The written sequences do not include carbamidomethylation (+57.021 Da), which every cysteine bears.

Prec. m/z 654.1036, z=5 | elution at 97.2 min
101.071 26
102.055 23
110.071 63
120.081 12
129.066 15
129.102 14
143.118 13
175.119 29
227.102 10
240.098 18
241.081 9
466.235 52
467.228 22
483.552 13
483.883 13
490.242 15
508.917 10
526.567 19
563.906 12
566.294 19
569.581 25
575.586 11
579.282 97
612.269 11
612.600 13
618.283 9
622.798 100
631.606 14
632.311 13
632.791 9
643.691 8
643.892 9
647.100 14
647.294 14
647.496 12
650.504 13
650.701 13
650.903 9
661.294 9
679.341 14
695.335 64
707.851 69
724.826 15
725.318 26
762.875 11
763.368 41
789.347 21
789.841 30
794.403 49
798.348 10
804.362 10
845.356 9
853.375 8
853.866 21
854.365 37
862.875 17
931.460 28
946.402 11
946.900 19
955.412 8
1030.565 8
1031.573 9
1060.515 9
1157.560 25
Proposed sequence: Q(+0.98)QLHGQEQGHHGQEEQGLSPEHVEVYER
P(correct): 55%
Other candidates: QQ(+0.98)LHGQEQGHHGQEEQGLSPEHVEVYER - 20%; QQLHGQ(+0.98)EQGHHGQEEQGLSPEHVEVYER - 5%
Localization is not certain.
Labelled peaks, assuming the first: y1+ +R = 175.12 | y3+ +YE = 467.23 | y4+ +V = 566.29 | y5+ +E = 695.34 | y6+ +V = 794.40 | y7+ +H = 931.46 | y7++ = 466.24 | y9+ +PE = 1157.56 | y9++ = 579.28 | y10++ +S = 622.80 | y11++ +L = 679.34 | y12++ +G = 707.85 | b14++ = 798.35 | b15++ +E = 862.88 | b15+++ = 575.59 | b17++ +QG = 955.41 | y13-H2O++ = 762.88 | y13-NH3++ = 763.37 | b2-H2O+ = 240.10 | b2-NH3+ = 241.08 | b4-H2O+ = 490.24 | b7-H2O+ = 804.36 | b13-H2O++ = 724.83 | b13-NH3++ = 725.32 | b14-H2O++ = 789.35 | b14-NH3++ = 789.84 | b15-H2O++ = 853.87 | b15-NH3++ = 854.37 | b17-H2O++ = 946.40 | b17-NH3++ = 946.90 | a1+ = 102.06 | precursor-H2O^5 = 650.50 | precursor-NH3^5 = 650.70 | int. PE = 227.10 | Imm-Q = 101.07 | Imm-H = 110.07 | precursor-NH3^5 M+1 = 650.90

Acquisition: Sample from Homo sapiens. Experimental condition: material: ejaculated spermatozoa. The digestion used trypsin. The data were collected using HCD fragmentation.